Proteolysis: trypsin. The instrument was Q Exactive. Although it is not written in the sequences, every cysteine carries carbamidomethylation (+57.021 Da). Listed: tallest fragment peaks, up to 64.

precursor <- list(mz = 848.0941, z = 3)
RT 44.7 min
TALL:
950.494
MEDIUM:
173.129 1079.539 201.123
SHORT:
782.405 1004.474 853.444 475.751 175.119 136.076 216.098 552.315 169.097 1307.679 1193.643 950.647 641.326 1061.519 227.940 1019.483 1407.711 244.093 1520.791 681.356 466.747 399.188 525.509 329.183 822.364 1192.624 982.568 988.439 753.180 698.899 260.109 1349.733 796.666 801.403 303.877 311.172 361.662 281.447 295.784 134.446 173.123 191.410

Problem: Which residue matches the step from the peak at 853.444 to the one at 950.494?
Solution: The distance between the peaks is 97.050, which fits the residue mass of proline (P), 97.053.

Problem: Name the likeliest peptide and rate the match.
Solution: TVSGNTVEYALTNLEPATEYTLR
Probability: 0.99

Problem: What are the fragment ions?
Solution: y1 +R (175.119); y4 +YTL (552.315); y5 +E (681.356); y6 +T (782.405); y7 +A (853.444); y8 +P (950.494); y8^2 (475.751); y9 +E (1079.539); y10 +L (1192.624); y12 +TN (1407.711); y13 +L (1520.791); b2 +TV (201.123); y8-H2O^2 (466.747); y9-H2O (1061.519); b7-H2O (641.326); b10-H2O (1004.474); a2 (173.129); PA internal (169.097); NT internal (216.098); LTN-H2O internal (311.172); LTN internal (329.183); EPAT internal (399.188); Y immonium (136.076)

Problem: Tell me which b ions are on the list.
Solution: b2.